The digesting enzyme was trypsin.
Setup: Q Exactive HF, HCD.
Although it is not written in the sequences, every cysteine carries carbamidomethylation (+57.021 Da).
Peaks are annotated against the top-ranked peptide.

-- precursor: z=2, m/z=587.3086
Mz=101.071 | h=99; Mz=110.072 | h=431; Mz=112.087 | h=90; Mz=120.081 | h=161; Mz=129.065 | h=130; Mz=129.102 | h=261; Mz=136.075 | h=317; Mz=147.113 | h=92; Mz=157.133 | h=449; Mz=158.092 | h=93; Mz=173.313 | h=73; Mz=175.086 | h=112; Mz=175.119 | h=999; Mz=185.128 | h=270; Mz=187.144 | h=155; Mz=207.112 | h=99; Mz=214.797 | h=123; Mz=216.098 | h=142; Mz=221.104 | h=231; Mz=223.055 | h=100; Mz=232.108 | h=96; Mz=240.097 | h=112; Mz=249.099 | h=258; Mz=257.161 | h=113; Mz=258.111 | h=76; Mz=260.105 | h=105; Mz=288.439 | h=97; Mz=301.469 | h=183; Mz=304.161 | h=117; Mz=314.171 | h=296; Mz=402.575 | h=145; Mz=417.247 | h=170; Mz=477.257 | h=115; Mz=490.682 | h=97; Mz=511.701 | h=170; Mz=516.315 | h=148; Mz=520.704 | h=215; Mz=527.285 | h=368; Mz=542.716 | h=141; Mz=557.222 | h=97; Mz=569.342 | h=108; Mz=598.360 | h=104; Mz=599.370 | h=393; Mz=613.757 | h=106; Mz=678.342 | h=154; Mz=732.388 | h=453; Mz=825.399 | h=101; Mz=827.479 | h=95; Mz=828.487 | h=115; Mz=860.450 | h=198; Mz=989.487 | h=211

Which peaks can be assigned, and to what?
y1 175.119
y2 304.161
y3 417.247
y4 516.315
y6 732.388
y7 860.450
y8 989.487
b2 185.128
b3 314.171
y1-NH3 158.092
a2 157.133
immonium Q 101.071
immonium R-NH3 112.087

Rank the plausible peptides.
#1 ALEQSEVLER 99%

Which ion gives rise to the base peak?
The peak at m/z 175.119 belongs to y1, i.e. the last residue (R), charge 1+.

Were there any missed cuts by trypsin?
The peptide contains none.

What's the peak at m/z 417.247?
m/z 417.247 is y3: the last 3 residues (LER), charge 1+.